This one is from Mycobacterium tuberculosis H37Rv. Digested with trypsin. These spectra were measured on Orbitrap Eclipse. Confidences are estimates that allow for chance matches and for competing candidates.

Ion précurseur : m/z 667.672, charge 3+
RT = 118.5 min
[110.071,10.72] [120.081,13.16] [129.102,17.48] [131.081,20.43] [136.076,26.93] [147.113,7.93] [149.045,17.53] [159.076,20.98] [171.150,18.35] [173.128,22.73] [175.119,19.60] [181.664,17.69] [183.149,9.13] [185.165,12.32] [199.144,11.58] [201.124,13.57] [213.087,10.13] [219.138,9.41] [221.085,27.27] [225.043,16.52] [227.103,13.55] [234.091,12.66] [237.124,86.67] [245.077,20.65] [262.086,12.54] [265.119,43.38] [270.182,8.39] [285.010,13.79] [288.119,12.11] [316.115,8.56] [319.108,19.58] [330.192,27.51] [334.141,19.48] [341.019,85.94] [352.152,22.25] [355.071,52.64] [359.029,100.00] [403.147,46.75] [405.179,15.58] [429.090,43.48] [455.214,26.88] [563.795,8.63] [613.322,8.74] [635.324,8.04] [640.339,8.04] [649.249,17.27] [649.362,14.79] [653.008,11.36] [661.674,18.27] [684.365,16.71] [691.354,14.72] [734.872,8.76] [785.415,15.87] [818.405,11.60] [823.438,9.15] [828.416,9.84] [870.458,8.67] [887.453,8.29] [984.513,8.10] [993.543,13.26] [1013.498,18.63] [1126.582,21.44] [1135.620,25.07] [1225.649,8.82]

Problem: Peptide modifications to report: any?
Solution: Yes. Reportable: carbamidomethylation on C1.

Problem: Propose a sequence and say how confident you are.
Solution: C(+57.02)TGLTTAAVINAHTATGWR
Probability correct: 0.99

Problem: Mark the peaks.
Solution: 1126.58 (y(10)), 175.12 (y(1)), 319.11 (b(3)), 1013.50 (y(9)), 661.67 (prec-H2O+++), 684.37 (y(13)++), 785.42 (y(15)++), 691.35 (y(6)), 234.09 (a(2)), 262.09 (b(2)), 110.07 (imm H), 828.42 (y(7)), 1225.65 (y(11)), 613.32 (y(11)++), 870.46 (y(17)++), 563.80 (y(10)++), 640.34 (y(12)-NH3++)